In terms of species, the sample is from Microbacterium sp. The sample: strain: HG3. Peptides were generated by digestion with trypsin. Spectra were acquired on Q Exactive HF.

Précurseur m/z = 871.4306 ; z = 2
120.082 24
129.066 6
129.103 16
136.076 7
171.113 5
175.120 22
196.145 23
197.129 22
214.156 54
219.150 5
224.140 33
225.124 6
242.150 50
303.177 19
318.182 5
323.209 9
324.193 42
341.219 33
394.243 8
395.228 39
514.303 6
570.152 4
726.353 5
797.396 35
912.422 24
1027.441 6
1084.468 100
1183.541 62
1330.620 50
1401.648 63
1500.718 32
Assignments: 175.120 (y1), 303.177 (y3), 726.353 (y6), 797.396 (y7), 912.422 (y8), 1027.441 (y9), 1084.468 (y10), 1183.541 (y11), 1330.620 (y12), 1401.648 (y13), 1500.718 (y14), 242.150 (b2), 341.219 (b3), 224.140 (b2-H2O), 225.124 (b2-NH3), 323.209 (b3-H2O), 324.193 (b3-NH3), 394.243 (b4-H2O), 395.228 (b4-NH3), 214.156 (a2), 129.066 (int. GA), 171.113 (int. VA), 318.182 (int. VAF), 120.082 (F immonium)
Peptide: QLVAFVGDDAFFEGAR - 99%
Elemental formula: C80H116N20O24 | Calculated mass: 1740.8471 Da | Share of listed intensity explained: 90% | Bond coverage: 11 of 15 | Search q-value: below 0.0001 | Order not fixed by the main ion series: Q1-L2, F11-E13, G14-A15